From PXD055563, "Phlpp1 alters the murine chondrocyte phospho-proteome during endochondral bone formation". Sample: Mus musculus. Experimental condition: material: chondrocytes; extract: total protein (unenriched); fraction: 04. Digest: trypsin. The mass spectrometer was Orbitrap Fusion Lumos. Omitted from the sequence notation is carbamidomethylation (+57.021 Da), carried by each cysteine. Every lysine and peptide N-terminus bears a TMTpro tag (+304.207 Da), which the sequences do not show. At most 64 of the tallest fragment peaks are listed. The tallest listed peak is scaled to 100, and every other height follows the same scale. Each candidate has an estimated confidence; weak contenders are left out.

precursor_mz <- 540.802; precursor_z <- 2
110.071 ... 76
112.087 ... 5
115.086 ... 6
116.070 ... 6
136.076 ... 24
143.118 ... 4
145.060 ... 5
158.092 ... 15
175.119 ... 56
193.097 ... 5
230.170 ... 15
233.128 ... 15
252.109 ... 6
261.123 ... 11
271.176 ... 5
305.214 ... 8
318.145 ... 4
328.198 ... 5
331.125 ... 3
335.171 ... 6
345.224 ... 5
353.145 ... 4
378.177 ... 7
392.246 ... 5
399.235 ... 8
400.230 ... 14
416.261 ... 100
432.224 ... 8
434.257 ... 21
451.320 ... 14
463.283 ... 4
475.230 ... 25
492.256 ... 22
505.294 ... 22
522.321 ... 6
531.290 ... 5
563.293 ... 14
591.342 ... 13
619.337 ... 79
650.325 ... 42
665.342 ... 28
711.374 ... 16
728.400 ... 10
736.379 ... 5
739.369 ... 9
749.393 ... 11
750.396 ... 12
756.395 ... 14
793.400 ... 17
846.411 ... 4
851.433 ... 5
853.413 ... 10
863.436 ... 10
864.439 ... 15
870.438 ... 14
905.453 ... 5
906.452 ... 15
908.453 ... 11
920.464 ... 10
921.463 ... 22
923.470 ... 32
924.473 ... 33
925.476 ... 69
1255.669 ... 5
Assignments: 175.119: y(1) +R; 345.224: y(3) +GI; 416.261: y(4) +A; 531.290: y(5) +D; 392.246: b(1) +S; 463.283: b(2) +A; 665.342: b(4) +SD; 736.379: b(5) +A; 793.400: b(6) +G; 158.092: y(1)-17; 271.176: y(2)-17; 328.198: y(3)-17; 399.235: y(4)-17; 522.321: a(3); 331.125: int. SDAG; 112.087: immonium R-17; 305.214: intact tag
Proposed peptides:
  SASDAGIR	very high
Chemical formula: C38[13C]7H78N12[15N]2O16 | Share of listed intensity explained: 26% | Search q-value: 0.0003 | Protein match: SH3 and PX domain-containing protein 2A (Sh3pxd2a, O89032) | Species: Mus musculus | Measured neutral mass: 1079.589 Da
Probable second peptide in the scan: EANHNVSAPYGR/3 at m/z 540.28, with 492.256: y(4); 505.294: b(2); 563.293: y(5); 619.337: b(3); 650.325: y(6); 749.393: y(7); 756.395: b(4); 863.436: y(8); 870.438: b(5)